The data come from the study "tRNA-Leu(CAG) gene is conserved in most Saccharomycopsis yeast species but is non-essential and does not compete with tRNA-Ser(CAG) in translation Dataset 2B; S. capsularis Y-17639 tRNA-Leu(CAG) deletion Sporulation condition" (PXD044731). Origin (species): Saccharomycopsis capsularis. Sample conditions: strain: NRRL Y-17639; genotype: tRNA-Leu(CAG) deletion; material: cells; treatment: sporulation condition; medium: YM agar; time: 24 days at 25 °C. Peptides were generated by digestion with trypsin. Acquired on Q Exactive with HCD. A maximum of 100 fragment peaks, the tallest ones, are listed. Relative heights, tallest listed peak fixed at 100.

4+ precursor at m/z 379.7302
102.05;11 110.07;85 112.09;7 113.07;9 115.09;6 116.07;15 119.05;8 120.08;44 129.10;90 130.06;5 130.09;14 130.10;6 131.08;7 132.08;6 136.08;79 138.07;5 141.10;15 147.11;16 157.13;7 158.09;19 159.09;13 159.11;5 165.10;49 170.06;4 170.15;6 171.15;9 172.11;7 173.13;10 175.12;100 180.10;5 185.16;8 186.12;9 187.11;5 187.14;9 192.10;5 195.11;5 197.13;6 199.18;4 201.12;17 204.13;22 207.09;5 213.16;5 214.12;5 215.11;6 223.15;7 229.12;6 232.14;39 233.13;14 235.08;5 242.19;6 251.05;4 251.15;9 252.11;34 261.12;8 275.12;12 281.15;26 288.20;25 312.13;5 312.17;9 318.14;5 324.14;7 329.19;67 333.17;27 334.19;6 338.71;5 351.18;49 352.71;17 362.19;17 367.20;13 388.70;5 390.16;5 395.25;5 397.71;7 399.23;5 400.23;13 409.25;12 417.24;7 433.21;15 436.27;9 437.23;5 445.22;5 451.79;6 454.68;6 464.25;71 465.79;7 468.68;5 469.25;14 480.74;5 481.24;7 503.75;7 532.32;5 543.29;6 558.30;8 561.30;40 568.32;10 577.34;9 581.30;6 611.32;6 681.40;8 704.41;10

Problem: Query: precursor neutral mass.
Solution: With 1.00728 as the proton mass, (m/z − 1.00728) × 4 = 1514.892 Da.

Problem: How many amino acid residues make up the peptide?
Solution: The peptide is 14 residues long.

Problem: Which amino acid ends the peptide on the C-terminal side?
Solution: Arginine, R.

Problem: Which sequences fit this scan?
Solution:
* LKEPVHILVGTPGR (confident, 98%)

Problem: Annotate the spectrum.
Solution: y1 at 175.12 | y2 at 232.14 | y3 at 329.19 | y3^2 at 165.10 | b2 at 242.19 | b6 at 704.41 | b6^2 at 352.71 | b7^2 at 409.25 | b8^2 at 465.79 | y1-17 at 158.09 | y2-17 at 215.11 | y3-17 at 312.17 | y5-18 at 469.25 | y6-18 at 568.32 | y7-18 at 681.40 | E immonium at 102.05 | H immonium at 110.07 | R-17 immonium at 112.09

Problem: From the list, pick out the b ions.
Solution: b2, b6, b7 and b8.

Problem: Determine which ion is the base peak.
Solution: m/z 175.12 is identified as y1, representing the last residue (R), charge 1+.